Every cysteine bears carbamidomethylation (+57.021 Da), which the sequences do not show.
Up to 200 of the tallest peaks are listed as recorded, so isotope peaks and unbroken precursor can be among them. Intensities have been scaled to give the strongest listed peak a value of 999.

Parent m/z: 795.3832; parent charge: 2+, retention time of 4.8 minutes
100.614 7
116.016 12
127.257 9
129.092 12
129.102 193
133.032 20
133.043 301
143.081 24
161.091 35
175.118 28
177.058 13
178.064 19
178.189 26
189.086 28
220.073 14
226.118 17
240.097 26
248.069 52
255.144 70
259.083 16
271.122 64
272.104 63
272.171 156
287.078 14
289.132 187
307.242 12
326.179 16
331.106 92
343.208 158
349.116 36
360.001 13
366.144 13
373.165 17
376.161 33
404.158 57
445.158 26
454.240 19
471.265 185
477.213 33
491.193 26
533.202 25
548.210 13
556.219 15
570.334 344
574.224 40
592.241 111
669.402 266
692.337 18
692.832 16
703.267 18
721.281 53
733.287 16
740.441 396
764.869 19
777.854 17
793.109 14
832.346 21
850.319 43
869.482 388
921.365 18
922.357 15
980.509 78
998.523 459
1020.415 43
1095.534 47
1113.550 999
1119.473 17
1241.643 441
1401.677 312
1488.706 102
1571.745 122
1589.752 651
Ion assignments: 133.04 = immonium C(cam), 161.09 = a2, 175.12 = y1, 189.09 = b2, 220.07 = int. SC-CO, 248.07 = int. SC, 255.14 = y2-NH3, 272.17 = y2, 289.13 = int. CK, 331.11 = b3-H2O, 349.12 = b3, 376.16 = int. SCK, 404.16 = int. CKD, 477.21 = b4, 491.19 = int. SCKD, 574.22 = b5-H2O, 592.24 = b5, 692.34 = y12-H2O^2, 692.83 = y12-H2O^2+i, 980.51 = y9-H2O, 998.52 = y9, 1095.53 = y10-H2O, 1113.55 = y10, 1241.64 = y11, 1401.68 = y12, 1488.71 = y13, 1589.75 = precursor
Best hit: TSCKDDDAVVQVPR (80%) or TSCKDDDVAVQVPR (20%)

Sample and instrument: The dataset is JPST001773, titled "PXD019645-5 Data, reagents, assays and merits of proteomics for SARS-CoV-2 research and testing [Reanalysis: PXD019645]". Proteolytic enzyme: trypsin. Acquisition instrument: Orbitrap Fusion Lumos.